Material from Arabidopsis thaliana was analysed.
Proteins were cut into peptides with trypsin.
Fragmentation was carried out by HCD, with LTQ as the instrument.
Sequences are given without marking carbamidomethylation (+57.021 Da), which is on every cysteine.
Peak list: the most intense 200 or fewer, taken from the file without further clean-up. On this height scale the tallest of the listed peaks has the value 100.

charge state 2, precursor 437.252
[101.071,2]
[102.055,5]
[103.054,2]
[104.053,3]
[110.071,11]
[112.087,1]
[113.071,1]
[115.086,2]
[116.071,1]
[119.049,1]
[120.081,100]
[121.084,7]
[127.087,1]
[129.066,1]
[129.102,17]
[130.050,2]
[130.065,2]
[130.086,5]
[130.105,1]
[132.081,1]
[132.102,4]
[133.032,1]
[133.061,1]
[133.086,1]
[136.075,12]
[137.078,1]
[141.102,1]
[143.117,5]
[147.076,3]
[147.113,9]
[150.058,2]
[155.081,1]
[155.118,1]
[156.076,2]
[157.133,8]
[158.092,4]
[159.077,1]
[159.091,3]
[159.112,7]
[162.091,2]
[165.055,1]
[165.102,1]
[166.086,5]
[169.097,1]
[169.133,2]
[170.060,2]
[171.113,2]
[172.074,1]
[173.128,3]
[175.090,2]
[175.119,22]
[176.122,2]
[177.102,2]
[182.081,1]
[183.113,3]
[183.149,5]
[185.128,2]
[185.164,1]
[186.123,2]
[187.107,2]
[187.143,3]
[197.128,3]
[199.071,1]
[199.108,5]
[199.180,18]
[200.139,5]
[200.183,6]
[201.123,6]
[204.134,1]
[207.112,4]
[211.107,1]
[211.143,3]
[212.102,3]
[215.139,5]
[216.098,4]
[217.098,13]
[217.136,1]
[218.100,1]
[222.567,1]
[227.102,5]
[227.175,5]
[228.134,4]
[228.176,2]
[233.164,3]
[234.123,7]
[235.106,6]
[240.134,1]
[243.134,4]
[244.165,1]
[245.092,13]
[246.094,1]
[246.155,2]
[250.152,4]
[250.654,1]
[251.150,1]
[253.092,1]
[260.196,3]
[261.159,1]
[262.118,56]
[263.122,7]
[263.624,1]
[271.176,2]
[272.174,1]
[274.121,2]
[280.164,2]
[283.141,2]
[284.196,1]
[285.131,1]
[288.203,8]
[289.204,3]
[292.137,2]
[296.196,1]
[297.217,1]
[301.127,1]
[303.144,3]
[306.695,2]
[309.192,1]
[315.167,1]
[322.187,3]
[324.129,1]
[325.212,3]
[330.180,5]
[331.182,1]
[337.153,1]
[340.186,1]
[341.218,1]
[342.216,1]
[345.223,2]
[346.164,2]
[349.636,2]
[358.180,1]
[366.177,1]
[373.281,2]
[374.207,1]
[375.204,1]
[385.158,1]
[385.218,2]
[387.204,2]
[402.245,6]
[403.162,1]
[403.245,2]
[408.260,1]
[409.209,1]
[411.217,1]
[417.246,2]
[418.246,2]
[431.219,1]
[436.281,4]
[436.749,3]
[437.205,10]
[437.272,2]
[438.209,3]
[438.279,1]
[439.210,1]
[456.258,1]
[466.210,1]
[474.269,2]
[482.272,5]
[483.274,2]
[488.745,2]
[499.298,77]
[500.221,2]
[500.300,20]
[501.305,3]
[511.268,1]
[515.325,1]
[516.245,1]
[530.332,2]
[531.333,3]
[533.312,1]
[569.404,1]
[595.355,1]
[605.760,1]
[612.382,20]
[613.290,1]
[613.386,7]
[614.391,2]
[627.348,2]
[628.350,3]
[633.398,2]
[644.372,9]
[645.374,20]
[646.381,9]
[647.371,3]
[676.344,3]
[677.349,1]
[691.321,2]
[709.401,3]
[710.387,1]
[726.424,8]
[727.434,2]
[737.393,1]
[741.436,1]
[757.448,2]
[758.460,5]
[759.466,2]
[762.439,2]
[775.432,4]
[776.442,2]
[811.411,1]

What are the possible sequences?
FNIPNLR [confident]

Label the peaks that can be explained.
y1	175.119
y2	288.203
y3	402.245
y4	499.298
y4++	250.152
y5	612.382
y5++	306.695
y6	726.424
b2	262.118
b3	375.204
y1-NH3	158.092
y2-NH3	271.176
y3-NH3	385.218
y4-NH3	482.272
y5-NH3	595.355
y6-NH3	709.401
b2-NH3	245.092
a2	234.123
IP-CO internal	183.149
NI-CO internal	200.139
IP internal	211.143
PN internal	212.102
NI internal	228.134
Imm-R-NH3	112.087
Imm-F	120.081
Imm-F 13C	121.084
y1 13C	176.122
b2-NH3 13C	246.094
y4++ 13C	250.654
b2 13C	263.122
y2 13C	289.204
y3 13C	403.245
y4-NH3 13C	483.274
y4 13C	500.300
y4 13C2	501.305
y5 13C	613.386
y5 13C2	614.391
y6 13C	727.434

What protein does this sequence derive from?
V-type proton ATPase subunit C (VHA-C, Q9SDS7), residues 39 to 45.

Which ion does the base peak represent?
The peak at m/z 120.081 is the ion Imm-F, which here means the immonium ion of phenylalanine.

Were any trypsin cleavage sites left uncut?
Zero missed sites.

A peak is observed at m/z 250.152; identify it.
Peak at m/z 250.152, assigned y4++: the last 4 residues (PNLR), charge 2+.